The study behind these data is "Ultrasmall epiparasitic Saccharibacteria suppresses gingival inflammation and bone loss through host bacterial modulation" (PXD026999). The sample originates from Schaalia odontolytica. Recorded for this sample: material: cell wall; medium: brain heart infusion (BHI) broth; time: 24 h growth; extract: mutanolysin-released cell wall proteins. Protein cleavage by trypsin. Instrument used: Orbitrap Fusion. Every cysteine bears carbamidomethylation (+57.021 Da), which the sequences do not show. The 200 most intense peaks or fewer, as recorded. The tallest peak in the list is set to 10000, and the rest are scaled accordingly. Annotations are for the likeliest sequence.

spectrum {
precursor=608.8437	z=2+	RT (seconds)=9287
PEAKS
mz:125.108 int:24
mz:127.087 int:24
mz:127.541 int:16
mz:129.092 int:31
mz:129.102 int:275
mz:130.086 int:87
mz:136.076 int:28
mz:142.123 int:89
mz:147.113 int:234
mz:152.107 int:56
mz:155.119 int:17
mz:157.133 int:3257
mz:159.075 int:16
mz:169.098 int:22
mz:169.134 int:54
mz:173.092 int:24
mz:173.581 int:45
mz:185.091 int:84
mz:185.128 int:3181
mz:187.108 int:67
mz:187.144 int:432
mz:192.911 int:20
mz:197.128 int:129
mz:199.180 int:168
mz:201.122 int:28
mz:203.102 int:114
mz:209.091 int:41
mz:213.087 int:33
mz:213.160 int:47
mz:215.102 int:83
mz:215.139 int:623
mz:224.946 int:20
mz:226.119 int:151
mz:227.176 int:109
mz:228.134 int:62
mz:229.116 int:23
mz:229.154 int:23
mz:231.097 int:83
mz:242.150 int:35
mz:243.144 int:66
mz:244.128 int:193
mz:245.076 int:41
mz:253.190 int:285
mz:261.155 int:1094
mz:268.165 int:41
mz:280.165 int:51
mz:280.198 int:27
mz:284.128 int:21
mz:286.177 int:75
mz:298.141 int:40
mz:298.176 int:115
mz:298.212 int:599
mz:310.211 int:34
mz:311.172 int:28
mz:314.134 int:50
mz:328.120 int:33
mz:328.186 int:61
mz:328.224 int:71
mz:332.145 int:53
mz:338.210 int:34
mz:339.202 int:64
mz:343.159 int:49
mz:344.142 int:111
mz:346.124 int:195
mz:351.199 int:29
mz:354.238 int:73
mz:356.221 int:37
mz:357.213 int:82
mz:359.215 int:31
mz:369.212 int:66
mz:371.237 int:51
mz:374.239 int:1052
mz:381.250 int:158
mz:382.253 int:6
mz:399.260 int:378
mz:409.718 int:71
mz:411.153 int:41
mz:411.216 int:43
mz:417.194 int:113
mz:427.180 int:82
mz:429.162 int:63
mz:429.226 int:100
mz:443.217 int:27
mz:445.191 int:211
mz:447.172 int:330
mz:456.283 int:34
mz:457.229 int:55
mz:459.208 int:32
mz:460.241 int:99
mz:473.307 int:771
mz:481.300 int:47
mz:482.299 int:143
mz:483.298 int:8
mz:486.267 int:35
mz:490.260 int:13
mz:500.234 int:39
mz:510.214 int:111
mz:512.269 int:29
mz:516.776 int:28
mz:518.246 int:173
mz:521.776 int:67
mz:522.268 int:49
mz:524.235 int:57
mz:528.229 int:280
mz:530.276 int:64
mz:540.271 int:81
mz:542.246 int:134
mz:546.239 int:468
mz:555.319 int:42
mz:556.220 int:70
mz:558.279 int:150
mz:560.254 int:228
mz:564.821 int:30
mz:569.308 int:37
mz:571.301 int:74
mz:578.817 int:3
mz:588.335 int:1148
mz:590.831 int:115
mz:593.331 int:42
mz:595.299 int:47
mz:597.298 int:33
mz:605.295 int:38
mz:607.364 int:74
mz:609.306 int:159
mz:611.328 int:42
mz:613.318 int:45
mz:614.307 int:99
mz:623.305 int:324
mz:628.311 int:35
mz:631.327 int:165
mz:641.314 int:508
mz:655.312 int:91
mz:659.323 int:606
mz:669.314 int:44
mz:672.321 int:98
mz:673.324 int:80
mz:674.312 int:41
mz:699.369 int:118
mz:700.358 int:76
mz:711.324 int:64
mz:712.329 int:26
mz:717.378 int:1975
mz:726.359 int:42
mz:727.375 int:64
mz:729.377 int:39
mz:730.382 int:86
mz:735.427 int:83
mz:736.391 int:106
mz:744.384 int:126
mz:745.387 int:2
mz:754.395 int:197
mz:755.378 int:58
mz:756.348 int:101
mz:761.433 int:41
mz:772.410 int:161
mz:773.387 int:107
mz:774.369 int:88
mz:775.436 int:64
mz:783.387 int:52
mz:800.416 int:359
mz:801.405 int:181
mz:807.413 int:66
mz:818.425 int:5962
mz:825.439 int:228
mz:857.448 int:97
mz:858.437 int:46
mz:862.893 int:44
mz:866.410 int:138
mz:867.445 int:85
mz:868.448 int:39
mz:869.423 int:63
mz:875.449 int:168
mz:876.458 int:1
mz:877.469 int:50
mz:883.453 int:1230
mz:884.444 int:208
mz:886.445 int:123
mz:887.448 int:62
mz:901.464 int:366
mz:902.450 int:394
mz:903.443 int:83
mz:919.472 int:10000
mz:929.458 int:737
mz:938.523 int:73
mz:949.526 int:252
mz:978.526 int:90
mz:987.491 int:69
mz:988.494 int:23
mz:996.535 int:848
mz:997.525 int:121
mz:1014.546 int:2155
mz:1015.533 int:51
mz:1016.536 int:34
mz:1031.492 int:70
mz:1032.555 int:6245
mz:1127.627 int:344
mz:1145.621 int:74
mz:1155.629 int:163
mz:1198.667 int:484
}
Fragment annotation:
- y1 +K, 147.113
- y2 +N, 261.155
- y3 +L, 374.239
- y4 +V, 473.307
- y5 +D, 588.335
- y6 +E, 717.378
- y7 +T, 818.425
- y7^2+, 409.718
- y8 +T, 919.472
- y8^2+, 460.241
- y9 +L, 1032.555
- b2 +AL, 185.128
- b3 +L, 298.212
- b4 +T, 399.260
- b7 +TED, 744.384
- y1-H2O, 129.102
- y1-NH3, 130.086
- y2-H2O, 243.144
- y2-NH3, 244.128
- y3-NH3, 357.213
- y4-NH3, 456.283
- y6-H2O, 699.369
- y7-H2O, 800.416
- y7-NH3, 801.405
- y8-H2O, 901.464
- y8-NH3, 902.450
- y9-H2O, 1014.546
- y9-NH3, 1015.533
- y10-H2O, 1127.627
- b3-H2O, 280.198
- b4-H2O, 381.250
- b5-H2O, 482.299
- b8-H2O, 825.439
- b9-H2O, 938.523
- a2, 157.133
- TT-H2O internal, 185.091
- DV-CO internal, 187.108
- LT-CO internal, 187.144
- LT-H2O internal, 197.128
- LL-CO internal, 199.180
- TT internal, 203.102
- TE-H2O internal, 213.087
- VL internal, 213.160
- DV internal, 215.102
- LT internal, 215.139
- LL internal, 227.176
- LN internal, 228.134
- TE internal, 231.097
- ED internal, 245.076
- LLT-H2O internal, 310.211
- TTE-H2O internal, 314.134
- DVL internal, 328.186
- LLT internal, 328.224
- TTE internal, 332.145
- EDV internal, 344.142
- TED internal, 346.124
- TEDV internal, 445.191
- TTED internal, 447.172
- EDVL internal, 457.229
- b4-H2O M+1, 382.253
- b5-H2O M+1, 483.298
- b7 M+1, 745.387
- y9-NH3 M+1, 1016.536
Ranking:
  ALLTTEDVLNK | confident
PTMs: none | Precursor mass error: +1.5 ppm | Explained intensity: 76% | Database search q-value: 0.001